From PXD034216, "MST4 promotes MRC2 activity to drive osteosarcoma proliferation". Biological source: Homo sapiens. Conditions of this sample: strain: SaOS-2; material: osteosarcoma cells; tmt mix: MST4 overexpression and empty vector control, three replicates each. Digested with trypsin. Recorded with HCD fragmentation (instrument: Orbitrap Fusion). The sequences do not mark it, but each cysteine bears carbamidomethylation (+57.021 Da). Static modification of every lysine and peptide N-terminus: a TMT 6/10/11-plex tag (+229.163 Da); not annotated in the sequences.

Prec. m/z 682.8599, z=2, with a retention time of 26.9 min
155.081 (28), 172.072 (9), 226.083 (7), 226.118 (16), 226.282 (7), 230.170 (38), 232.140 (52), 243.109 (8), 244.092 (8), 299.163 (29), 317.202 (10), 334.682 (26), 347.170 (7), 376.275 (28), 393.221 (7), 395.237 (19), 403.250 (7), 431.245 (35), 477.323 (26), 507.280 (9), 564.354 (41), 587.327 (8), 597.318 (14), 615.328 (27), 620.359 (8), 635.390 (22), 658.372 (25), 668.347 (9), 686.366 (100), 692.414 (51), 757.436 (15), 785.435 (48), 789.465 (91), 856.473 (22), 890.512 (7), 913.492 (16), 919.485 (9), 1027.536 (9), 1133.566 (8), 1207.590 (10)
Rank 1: GGYLQGNVN[Deamidated]GR
Est. probability: 0.60
Other candidates: nothing close
Observed mass: 1363.705 Da
What each peak is:
230.170: cleaved tag
232.140: y2
347.170: y3
507.280: b3
620.359: b4
919.485: b7
1133.566: b9